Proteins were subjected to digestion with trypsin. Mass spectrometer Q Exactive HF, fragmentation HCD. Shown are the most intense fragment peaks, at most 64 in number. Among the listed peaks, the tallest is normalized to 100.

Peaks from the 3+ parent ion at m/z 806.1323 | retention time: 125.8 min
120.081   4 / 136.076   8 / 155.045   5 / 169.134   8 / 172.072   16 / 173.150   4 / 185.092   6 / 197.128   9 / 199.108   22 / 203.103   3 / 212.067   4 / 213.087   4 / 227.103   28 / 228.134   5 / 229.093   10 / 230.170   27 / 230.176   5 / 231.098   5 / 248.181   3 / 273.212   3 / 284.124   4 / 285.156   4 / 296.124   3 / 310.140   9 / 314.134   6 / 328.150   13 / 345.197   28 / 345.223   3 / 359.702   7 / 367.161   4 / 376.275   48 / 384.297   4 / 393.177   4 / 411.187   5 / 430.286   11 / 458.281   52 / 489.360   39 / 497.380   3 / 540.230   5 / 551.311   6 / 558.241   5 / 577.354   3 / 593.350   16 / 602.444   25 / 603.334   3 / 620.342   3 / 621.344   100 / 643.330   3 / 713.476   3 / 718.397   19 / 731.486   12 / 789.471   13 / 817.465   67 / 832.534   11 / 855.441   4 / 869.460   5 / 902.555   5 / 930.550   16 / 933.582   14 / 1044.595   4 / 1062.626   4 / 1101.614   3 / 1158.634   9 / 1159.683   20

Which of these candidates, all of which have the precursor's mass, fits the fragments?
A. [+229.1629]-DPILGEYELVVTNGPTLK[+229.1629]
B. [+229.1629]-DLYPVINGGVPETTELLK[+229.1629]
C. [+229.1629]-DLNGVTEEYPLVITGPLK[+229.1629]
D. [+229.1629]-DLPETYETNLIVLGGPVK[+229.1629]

It is B, [+229.1629]-DLYPVINGGVPETTELLK[+229.1629].

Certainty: firm
Matched peaks:
| m/z | ion |
|---|---|
| 136.076 | imm Y |
| 169.134 | PV-CO internal |
| 172.072 | NG internal |
| 185.092 | TT-H2O internal |
| 197.128 | PV internal |
| 199.108 | PE-CO internal |
| 203.103 | TT internal |
| 213.087 | ET-H2O internal |
| 227.103 | PE internal |
| 228.134 | IN internal |
| 229.093 | NGG internal |
| 230.170 | intact tag |
| 231.098 | ET internal |
| 285.156 | ING internal |
| 310.140 | PET-H2O internal |
| 328.150 | PET internal |
| 345.197 | b_1 |
| 376.275 | y_1 |
| 430.286 | a_2 |
| 458.281 | b_2 |
| 489.360 | y_2 |
| 558.241 | PETTE internal |
| 593.350 | a_3 |
| 602.444 | y_3 |
| 603.334 | b_3-H2O |
| 621.344 | b_3 |
| 713.476 | y_4-H2O |
| 718.397 | b_4 |
| 731.486 | y_4 |
| 789.471 | a_5 |
| 817.465 | b_5 |
| 832.534 | y_5 |
| 902.555 | a_6 |
| 930.550 | b_6 |
| 933.582 | y_6 |
| 1044.595 | b_7 |
| 1062.626 | y_7 |
| 1101.614 | b_8 |
| 1158.634 | b_9 |
| 1159.683 | y_8 |